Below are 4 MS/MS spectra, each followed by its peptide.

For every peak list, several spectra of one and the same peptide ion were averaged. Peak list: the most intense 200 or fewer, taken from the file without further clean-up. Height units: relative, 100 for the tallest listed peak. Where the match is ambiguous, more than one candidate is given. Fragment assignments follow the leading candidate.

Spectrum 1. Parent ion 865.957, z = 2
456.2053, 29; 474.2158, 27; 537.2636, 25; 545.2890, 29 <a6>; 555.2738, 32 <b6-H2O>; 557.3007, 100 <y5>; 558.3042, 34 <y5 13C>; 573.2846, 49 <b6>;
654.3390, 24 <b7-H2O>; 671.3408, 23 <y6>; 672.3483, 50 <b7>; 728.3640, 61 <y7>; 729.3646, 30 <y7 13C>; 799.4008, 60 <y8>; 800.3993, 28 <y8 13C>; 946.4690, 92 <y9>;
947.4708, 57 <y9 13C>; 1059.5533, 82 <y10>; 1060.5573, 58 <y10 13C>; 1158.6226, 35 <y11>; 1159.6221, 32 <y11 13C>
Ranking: {"VSTDGLVIFAGNPGQQK": "probable"}

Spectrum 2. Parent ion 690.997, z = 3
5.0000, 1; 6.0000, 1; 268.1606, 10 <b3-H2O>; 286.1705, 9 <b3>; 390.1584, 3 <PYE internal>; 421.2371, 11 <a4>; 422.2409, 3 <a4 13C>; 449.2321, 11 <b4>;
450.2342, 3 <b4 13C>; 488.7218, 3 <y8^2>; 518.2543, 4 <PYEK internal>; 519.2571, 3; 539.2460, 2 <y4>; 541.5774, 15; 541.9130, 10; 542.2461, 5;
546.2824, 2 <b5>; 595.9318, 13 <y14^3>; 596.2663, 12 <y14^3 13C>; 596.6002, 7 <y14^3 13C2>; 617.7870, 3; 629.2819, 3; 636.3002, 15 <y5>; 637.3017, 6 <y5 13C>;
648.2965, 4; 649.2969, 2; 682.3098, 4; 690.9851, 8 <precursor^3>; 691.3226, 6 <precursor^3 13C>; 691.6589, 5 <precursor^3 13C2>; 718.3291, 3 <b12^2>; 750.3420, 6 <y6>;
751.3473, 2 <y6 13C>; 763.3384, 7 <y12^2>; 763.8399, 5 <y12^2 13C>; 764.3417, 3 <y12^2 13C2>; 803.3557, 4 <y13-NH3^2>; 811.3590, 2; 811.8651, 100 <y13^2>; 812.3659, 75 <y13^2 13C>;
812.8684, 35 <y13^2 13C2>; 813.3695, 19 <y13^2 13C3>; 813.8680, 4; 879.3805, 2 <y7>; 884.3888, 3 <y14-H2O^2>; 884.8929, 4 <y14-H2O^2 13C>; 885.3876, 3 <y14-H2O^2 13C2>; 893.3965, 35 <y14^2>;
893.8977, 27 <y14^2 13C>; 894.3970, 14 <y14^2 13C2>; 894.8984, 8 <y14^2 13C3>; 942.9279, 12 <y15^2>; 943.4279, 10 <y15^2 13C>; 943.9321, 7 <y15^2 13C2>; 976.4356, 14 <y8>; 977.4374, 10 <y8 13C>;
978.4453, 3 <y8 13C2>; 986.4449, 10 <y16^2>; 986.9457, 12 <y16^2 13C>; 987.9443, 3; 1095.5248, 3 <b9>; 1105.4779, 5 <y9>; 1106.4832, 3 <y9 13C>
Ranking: {"VSVYPYEKEPENPNSYR": "confident"}

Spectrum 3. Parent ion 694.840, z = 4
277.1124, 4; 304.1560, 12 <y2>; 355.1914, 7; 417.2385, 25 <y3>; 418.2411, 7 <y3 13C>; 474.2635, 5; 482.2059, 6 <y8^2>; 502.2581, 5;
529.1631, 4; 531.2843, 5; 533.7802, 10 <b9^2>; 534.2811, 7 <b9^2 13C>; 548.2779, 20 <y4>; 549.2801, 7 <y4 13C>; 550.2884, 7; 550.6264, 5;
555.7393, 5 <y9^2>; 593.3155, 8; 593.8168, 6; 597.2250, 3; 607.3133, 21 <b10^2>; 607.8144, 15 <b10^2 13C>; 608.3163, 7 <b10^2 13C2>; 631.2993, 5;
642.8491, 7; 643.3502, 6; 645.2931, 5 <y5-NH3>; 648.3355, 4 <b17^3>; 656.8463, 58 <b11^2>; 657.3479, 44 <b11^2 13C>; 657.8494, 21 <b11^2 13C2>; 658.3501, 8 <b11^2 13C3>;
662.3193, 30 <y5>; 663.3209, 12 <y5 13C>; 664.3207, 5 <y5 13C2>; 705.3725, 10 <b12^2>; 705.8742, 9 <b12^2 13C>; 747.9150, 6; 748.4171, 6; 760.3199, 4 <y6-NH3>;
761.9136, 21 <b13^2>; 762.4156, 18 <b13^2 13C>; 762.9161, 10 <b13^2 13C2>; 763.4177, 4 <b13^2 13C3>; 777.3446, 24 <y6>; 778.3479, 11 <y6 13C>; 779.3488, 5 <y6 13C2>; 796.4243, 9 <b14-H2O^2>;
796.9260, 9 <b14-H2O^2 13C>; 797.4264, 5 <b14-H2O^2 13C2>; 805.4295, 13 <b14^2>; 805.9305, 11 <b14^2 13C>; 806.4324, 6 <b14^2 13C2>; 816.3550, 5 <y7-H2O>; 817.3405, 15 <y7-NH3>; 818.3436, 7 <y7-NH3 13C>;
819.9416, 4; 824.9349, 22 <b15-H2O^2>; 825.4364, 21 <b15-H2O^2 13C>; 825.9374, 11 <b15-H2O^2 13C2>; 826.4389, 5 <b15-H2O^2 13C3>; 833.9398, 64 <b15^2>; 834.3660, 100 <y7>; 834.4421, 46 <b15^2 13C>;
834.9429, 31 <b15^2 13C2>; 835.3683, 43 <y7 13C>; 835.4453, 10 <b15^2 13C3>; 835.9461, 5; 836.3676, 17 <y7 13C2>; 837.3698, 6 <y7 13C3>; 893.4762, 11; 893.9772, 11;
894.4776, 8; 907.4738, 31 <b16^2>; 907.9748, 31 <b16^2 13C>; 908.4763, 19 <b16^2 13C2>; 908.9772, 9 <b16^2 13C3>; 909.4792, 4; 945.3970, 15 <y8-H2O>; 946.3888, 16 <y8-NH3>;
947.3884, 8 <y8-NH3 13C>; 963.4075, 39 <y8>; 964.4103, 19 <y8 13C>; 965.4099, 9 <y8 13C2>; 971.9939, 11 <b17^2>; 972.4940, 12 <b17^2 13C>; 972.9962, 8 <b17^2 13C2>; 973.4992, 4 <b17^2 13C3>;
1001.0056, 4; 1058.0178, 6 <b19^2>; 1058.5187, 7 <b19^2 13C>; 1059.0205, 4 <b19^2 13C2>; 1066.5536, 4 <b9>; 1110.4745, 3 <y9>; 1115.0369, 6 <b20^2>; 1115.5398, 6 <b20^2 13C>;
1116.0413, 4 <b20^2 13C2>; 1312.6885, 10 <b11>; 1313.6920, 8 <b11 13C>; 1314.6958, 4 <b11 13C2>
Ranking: {"[+42.0106]-VGYNPDKIHFVPISGFEGDNMIER": "probable"}

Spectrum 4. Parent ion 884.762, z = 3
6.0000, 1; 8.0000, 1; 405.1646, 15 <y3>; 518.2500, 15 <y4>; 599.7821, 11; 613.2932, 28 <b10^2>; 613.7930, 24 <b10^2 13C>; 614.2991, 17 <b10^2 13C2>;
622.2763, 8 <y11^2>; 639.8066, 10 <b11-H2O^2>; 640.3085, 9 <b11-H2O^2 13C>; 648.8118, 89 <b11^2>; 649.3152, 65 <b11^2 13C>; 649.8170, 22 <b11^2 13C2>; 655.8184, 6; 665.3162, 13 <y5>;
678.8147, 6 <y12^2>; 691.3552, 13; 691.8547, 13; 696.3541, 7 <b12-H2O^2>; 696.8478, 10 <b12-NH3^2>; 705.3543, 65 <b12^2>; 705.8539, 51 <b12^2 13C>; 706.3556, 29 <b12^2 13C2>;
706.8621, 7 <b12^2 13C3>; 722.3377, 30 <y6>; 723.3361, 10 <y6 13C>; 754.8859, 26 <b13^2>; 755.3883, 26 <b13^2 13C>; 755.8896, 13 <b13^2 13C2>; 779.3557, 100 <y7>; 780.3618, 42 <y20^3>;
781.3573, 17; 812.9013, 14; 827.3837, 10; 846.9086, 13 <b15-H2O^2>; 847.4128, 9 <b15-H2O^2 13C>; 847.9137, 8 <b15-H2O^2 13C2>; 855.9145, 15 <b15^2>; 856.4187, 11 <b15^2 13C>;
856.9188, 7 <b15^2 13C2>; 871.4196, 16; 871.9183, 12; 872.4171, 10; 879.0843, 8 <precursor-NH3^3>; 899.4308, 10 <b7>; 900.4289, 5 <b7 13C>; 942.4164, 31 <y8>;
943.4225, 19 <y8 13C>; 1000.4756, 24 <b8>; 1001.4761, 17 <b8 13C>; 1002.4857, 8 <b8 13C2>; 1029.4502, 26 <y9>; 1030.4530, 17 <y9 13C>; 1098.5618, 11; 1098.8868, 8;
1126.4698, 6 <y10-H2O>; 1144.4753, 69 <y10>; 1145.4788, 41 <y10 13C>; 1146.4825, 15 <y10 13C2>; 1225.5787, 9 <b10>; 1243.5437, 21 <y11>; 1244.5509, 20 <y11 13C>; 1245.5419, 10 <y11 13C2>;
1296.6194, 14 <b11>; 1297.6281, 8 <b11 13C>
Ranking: {"VTLFHWDTPQALVDSYGGFLDDR": "confident"}

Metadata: The sample analysed here came from Zea mays. For these spectra the fragmentation method was CID.